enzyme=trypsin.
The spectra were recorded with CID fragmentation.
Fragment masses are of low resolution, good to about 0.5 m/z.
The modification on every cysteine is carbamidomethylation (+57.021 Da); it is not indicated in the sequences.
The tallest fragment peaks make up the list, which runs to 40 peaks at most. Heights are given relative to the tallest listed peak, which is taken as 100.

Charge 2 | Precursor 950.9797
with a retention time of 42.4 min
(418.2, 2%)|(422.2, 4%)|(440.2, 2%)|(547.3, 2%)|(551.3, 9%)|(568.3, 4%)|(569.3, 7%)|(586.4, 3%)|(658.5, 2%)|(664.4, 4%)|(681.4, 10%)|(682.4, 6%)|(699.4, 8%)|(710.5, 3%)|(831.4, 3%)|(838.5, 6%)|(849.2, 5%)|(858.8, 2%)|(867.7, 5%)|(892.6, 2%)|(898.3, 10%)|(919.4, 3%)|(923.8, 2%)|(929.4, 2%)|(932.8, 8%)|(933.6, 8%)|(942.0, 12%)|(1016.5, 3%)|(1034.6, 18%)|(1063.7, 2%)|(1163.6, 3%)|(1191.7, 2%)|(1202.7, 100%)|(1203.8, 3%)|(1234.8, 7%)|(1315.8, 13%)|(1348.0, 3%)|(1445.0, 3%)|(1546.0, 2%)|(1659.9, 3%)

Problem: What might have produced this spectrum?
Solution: QLNTEIPAPVQYERGW (prob. 99%)

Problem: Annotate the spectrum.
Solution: 1202.7 = y10, 1034.6 = y8, 1315.8 = y11, 942.0 = precursor-H2O(2+), 681.4 = b6-H2O, 699.4 = b6, 569.3 = b5-NH3, 838.5 = y6, 867.7 = b8, 849.2 = b15(2+), 568.3 = b5-H2O, 1445.0 = y12, 710.5 = y5, 1016.5 = y8-H2O, 1659.9 = y14, 586.4 = b5, 1203.8 = y10 M+1, 418.2 = y3, 1063.7 = b10, 547.3 = y4, 658.5 = y11(2+), 1546.0 = y13, 1191.7 = b11, 440.2 = b4-NH3

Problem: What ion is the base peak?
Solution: The peak at m/z 1202.7 is the ion y10, which here means the last 10 residues (PAPVQYERGW), charge 1+.

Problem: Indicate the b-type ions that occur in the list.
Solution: b5, b6, b8, b10, b11 and b15.

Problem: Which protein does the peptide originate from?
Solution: NADPH dehydrogenase (namA, P54550), residues 323 to 338.